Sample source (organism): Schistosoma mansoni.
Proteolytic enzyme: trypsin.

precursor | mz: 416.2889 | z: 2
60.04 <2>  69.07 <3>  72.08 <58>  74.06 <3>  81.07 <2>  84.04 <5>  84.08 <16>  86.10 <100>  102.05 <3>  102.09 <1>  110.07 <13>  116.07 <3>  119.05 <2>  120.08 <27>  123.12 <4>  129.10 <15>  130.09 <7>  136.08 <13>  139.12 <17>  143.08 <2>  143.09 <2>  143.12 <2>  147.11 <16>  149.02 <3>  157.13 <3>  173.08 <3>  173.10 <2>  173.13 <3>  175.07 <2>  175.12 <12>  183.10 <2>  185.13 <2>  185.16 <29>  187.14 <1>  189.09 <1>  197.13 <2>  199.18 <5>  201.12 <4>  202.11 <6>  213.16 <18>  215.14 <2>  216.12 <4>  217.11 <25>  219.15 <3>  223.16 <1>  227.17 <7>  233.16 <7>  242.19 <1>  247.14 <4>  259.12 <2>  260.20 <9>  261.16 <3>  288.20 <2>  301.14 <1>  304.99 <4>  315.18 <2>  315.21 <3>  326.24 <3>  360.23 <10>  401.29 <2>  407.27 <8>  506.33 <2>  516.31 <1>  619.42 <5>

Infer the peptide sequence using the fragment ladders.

Neutral mass 830.563 Da (precursor m/z 416.2889, 2+).

We read the y series from the C-terminus, starting from water plus a proton (19.018):
y1 147.11: +128.09 = K
y2 260.20: +113.09 = L/I
y3 407.27: +147.07 = F
y4 506.33: +99.06 = V
y5 619.42: +113.09 = L/I
Mass difference, last y ion to MH+: 212.15 = a gap (could be L/I + V, in either order)

The b series is read from the N-terminus and starts from a proton (1.007):
b2 213.16: +212.15 = a gap (could be L/I + V, in either order)
b3 326.24: +113.08 = L/I

From these steps alone: [gap 212.15]LVFLK. Read L as L or I.

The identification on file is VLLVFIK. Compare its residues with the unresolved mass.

Gap 212.15 -> VL (212.152)
Calculated mass 830.563 Da; observed 830.563 Da.

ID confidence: 0.99
Identified fragments:
72.08  Imm-V
84.08  Imm-K-NH3
86.10  Imm-L/I
120.08  Imm-F
129.10  y1-H2O
130.09  y1-NH3
147.11  y1
185.16  a2
199.18  LL-CO internal
213.16  b2
219.15  VF-CO internal
227.17  LL internal
233.16  FI-CO internal
242.19  y2-H2O
247.14  VF internal
260.20  y2
261.16  FI internal
326.24  b3
360.23  LVF internal
407.27  y3
506.33  y4
619.42  y5